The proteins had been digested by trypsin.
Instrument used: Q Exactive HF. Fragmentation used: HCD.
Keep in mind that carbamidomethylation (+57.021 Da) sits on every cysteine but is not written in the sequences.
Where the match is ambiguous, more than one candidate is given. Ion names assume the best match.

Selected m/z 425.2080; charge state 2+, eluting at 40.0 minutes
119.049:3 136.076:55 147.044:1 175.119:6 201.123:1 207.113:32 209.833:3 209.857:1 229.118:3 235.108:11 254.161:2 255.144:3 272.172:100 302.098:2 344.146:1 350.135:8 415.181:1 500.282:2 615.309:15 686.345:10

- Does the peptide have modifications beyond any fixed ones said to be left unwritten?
  Nope.

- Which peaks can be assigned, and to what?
  175.119	y1 +R
272.172	y2 +P
500.282	y4 +LD
615.309	y5 +D
686.345	y6 +A
235.108	b2 +YA
350.135	b3 +D
254.161	y2-H2O
255.144	y2-NH3
207.113	a2
201.123	internal DL-CO
229.118	internal DL
344.146	internal DLD
415.181	internal ADLD
136.076	immonium Y

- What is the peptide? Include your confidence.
    YADLDPR 99%

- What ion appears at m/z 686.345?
  m/z 686.345 represents y6, namely the last 6 residues (ADLDPR), charge 1+.

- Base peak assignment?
  m/z 272.172 corresponds to y2, i.e. the last 2 residues (PR), charge 1+.